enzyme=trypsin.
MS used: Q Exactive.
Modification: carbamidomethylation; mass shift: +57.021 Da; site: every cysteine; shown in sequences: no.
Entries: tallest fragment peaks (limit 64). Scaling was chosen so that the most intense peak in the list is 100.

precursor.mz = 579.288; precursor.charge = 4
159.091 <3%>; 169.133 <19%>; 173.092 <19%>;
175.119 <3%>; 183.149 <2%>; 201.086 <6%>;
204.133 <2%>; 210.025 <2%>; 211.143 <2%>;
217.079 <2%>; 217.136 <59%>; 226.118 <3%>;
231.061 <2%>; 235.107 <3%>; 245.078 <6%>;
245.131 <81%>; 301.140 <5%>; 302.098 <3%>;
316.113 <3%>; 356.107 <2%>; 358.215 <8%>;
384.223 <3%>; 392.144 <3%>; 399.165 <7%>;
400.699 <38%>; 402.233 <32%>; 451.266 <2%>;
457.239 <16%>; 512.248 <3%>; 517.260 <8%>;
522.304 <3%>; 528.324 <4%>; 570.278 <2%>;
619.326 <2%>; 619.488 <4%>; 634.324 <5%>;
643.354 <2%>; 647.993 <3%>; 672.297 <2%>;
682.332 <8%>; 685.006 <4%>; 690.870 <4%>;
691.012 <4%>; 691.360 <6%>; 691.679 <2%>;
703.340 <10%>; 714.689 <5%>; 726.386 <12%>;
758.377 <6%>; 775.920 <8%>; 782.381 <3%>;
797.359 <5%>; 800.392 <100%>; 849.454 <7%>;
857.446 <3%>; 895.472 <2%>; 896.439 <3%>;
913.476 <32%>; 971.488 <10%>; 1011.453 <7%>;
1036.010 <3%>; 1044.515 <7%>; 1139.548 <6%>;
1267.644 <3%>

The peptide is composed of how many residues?
20 residues in total.

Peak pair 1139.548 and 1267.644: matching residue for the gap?
It works out to 128.096, which fits lysine (K) (residue mass 128.095).

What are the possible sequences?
{"ATAEN[+0.9840]EFVALKKDVDCAYLR": "98%"}

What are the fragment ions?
{"173.092": "b2", "175.119": "y1", "226.118": "b3-H2O", "316.113": "internal-AEN[+0.9840]", "392.144": "internal-N[+0.9840]EF", "451.266": "y3", "522.304": "y4", "570.278": "y9²⁺", "634.324": "y10²⁺", "647.993": "y16³⁺", "682.332": "y5", "690.870": "y11²⁺", "691.012": "y17³⁺", "714.689": "y18³⁺", "726.386": "y12²⁺", "775.920": "y13²⁺", "797.359": "y6", "849.454": "y14²⁺", "971.488": "y16²⁺", "1011.453": "y8", "1036.010": "y17²⁺", "1139.548": "y9", "1267.644": "y10"}

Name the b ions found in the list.
b2.